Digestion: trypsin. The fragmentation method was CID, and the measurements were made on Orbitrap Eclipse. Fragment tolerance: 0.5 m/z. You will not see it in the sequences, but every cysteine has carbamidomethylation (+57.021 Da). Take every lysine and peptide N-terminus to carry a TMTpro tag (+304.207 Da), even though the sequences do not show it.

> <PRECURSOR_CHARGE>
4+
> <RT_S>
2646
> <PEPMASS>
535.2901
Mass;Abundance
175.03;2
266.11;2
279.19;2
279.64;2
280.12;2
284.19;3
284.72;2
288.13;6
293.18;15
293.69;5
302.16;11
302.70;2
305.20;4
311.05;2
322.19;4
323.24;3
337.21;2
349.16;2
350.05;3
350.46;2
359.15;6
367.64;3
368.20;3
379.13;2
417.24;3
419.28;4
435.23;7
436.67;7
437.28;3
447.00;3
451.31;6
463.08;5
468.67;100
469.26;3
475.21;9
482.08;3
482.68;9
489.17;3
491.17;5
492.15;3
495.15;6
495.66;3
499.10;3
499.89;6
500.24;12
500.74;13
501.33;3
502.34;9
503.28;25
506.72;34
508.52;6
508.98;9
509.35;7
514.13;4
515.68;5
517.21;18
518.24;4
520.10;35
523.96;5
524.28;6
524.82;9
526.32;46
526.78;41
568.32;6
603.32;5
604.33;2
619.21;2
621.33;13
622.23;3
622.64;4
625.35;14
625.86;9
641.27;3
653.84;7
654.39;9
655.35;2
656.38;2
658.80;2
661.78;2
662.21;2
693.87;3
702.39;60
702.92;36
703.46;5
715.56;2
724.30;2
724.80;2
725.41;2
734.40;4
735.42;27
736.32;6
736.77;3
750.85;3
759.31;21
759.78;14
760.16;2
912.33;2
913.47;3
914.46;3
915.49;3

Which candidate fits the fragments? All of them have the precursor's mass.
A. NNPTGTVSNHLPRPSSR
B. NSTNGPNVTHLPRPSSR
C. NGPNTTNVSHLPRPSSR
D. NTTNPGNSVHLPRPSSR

Option D: NTTNPGNSVHLPRPSSR. Matches among the b and y ions: 12 for A, 10 for B, 13 for C and 22 for D.

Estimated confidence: 99%
Peak labels: {"y(8)^2+": 475.21, "y(9)^2+": 524.82, "y(11)^2+": 625.35, "y(13)^2+": 702.39, "y(13)^3+": 468.67, "y(14)^2+": 759.31, "y(14)^3+": 506.72, "b(1)": 419.28, "b(2)": 520.10, "b(3)": 621.33, "b(4)": 735.42, "b(2)-17": 503.28, "b(2)-18 or b(7)^2+": 502.34, "b(3) isotope": 622.23, "b(4) isotope": 736.32}